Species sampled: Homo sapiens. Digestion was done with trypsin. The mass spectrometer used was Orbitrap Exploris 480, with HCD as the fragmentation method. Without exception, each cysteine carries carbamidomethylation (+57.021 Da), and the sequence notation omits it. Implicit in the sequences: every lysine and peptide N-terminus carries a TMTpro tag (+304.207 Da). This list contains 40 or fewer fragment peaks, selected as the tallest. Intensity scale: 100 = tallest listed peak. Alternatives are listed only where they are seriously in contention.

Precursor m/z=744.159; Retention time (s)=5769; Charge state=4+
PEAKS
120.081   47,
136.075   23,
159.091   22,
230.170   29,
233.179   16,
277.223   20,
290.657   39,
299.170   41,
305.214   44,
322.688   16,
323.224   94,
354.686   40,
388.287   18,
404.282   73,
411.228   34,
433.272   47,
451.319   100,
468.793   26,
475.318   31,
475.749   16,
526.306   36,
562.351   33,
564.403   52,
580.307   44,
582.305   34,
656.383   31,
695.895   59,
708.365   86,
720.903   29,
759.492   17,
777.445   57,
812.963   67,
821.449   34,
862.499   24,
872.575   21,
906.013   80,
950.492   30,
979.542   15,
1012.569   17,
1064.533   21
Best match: QM(ox)QLENVSVALEFLDRESIK, almost certain, 99%
Chemical formula: C118[13C]14H219N29[15N]4O41S; Theoretical neutral mass: 2972.6138 Da; Bonds covered: 16 of 19; Residues whose order the peaks leave open: F13-L14, R16-S18
Fragment assignments: y1 451.319, b3 708.365, y13 2+ 906.013, y11 2+ 812.963, y10 2+ 777.445, y2 564.403, immonium F 120.081, b1 433.272, cleaved tag 305.214, b2 580.307, y6 2+ 526.306, b4 821.449, y8 2+ 656.383, b5 950.492, y9 2+ 720.903, y5 2+ 468.793, y12 2+ 862.499, b6 1064.533, y15 2+ 1012.569